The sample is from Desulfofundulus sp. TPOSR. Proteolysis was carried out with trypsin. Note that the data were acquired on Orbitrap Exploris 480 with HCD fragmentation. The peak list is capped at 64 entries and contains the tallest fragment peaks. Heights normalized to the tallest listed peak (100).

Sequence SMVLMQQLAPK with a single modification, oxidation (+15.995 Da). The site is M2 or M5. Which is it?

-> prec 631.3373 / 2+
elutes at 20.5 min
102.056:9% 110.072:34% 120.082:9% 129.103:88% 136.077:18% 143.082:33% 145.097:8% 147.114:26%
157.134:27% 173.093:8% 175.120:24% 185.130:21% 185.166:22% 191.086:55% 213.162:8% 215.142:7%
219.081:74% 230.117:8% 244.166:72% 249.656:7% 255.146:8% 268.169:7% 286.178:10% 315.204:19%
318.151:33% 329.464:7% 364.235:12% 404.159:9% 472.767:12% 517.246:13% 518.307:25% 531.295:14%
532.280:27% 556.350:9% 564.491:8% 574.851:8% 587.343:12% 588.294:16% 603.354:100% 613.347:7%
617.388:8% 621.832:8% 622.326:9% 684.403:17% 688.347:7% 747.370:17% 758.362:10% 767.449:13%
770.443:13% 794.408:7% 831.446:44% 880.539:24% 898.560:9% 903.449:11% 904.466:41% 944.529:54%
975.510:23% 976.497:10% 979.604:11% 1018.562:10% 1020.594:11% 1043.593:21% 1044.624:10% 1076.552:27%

Checked against b2 at 219.081, y7 at 831.446 and y8 at 944.529: M5 fits, no fit for M2. The modification is located at M5, i.e. SMVLM[+15.9949]QQLAPK.

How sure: 0.99
Explained peaks:
  147.114 y1
  244.166 y2
  315.204 y3
  556.350 y5
  684.403 y6
  831.446 y7
  944.529 y8
  472.767 y8++
  1043.593 y9
  219.081 b2
  318.151 b3
  129.103 y1-H2O
  767.449 y7-CH4SO
  979.604 y9-CH4SO
  191.086 a2
  622.326 precursor-H2O++
  404.159 int(M[+15.9949]QQ)
  517.246 int(LM[+15.9949]QQ)